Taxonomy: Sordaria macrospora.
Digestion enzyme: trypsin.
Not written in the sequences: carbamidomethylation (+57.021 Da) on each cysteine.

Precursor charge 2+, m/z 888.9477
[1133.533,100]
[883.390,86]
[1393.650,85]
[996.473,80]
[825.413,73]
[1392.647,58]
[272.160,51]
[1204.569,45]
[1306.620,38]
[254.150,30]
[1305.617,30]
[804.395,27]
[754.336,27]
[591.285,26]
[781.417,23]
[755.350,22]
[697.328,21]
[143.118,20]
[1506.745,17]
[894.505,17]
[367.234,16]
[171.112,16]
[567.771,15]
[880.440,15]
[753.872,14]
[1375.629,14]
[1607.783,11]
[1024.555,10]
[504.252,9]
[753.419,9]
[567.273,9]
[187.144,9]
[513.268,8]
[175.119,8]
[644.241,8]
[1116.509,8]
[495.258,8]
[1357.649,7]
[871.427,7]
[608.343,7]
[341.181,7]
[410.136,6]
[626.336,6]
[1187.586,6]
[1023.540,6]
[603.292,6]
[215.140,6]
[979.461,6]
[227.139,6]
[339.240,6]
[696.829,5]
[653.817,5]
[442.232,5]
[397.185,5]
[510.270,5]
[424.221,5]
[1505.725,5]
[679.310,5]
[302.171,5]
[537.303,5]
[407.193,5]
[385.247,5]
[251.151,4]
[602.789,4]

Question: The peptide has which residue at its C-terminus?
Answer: R, that is, arginine.

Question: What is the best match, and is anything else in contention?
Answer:
1) GITISTAHIEYSTNNR (secure, 99%)

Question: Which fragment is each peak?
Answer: 175.119 [y1+]; 504.252 [y4+]; 591.285 [y5+]; 883.390 [y7+]; 996.473 [y8+]; 1133.533 [y9+]; 567.273 [y9++]; 1204.569 [y10+]; 602.789 [y10++]; 1305.617 [y11+]; 1392.647 [y12+]; 696.829 [y12++]; 1505.725 [y13+]; 171.112 [b2+]; 272.160 [b3+]; 385.247 [b4+]; 781.417 [b8+]; 894.505 [b9+]; 1023.540 [b10+]; 1116.509 [y9-NH3+]; 1375.629 [y12-NH3+]; 254.150 [b3-H2O+]; 367.234 [b4-H2O+]; 143.118 [a2+]; 880.440 [parent-NH3++]; 187.144 [IT-CO internal]; 215.140 [IT internal]; 251.151 [HI internal]; 302.171 [TIS internal]; 397.185 [STAH internal]; 1306.620 [y11+ iso1]; 1393.650 [y12+ iso1]

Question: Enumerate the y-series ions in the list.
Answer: y1, y4, y5, y7, y8, y9, y10, y11, y12 and y13.

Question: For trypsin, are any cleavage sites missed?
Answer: No missed cleavages.